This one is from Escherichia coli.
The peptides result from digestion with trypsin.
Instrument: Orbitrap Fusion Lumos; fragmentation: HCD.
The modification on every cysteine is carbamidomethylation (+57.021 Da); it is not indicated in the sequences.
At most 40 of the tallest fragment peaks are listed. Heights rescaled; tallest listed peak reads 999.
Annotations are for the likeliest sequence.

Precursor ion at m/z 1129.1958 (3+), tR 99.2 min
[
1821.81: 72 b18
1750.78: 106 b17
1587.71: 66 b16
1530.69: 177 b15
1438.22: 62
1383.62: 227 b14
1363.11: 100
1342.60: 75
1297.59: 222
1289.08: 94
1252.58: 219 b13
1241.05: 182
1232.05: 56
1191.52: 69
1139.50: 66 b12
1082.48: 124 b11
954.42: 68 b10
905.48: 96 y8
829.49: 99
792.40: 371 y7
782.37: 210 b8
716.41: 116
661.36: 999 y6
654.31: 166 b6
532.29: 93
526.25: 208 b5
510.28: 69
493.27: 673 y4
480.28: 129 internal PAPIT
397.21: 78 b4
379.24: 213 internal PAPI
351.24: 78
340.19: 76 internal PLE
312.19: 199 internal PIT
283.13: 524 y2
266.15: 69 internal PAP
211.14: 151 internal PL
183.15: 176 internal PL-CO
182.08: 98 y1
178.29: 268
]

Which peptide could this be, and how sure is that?
ADPLEQGAGDQGLMFGYATNETDVLMPAPITY
Conf.: 99%
Alternative assignments: none found

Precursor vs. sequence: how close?
The mass error is +3.7 ppm, as the calculated m/z is 1129.1916.